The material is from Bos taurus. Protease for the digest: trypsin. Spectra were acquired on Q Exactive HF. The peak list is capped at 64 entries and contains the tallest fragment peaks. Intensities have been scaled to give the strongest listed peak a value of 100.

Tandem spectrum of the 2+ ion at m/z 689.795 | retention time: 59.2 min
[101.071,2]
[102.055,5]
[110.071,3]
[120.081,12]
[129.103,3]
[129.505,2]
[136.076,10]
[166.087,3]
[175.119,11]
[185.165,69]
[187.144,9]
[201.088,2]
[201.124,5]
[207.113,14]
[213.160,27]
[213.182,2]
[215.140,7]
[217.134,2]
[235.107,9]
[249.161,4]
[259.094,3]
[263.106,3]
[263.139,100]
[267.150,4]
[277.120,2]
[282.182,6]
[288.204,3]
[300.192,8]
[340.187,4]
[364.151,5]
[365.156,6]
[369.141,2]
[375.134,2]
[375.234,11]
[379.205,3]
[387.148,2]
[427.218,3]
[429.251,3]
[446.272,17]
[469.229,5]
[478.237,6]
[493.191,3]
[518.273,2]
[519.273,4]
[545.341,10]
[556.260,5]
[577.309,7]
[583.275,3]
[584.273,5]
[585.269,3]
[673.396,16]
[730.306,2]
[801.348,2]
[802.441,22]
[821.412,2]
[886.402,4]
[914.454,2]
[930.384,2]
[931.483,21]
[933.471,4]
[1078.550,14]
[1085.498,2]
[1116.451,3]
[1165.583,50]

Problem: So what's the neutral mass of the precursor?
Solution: Multiplying (m/z − 1.00728) by 2 gives a neutral mass of 1377.575 Da.

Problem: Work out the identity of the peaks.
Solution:
166.087	y1+ +F
263.139	y2+ +P
427.218	b4+
556.260	b5+ +E
730.306	b6+ +C[Propionamide]
801.348	b7+ +A
930.384	b8+ +E
1116.451	b10+ +GE
340.187	internal PLE
375.134	internal EC[Propionamide]A
387.148	internal AEGE
469.229	internal PLEE
102.055	immonium E
120.081	immonium F

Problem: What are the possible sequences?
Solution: SPLEEC[Propionamide]AEGEPF - 98%

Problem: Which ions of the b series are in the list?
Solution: b4, b5, b6, b7, b8 and b10.

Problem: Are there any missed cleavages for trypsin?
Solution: None.